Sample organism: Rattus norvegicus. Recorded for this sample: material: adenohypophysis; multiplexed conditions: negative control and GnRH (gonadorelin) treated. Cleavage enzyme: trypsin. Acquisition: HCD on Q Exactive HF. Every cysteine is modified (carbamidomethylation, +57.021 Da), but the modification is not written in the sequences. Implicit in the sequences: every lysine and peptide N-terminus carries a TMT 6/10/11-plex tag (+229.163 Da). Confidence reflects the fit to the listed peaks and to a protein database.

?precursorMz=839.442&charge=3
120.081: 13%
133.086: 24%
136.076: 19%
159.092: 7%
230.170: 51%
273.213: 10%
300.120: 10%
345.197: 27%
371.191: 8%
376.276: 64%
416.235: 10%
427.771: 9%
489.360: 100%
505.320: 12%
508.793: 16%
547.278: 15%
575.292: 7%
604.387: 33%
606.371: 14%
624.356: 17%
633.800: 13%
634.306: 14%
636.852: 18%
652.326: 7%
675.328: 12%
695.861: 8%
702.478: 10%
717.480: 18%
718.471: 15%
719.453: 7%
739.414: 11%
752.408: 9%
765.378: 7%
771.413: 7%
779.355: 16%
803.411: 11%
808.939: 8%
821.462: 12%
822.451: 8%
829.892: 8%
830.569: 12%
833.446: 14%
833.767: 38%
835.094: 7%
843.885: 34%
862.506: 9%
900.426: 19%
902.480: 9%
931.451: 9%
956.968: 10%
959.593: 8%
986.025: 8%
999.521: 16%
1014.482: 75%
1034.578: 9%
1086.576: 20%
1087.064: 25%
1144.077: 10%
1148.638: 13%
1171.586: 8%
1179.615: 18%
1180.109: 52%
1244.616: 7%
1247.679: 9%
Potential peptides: no confident match
Neutral mass: 2515.304 Da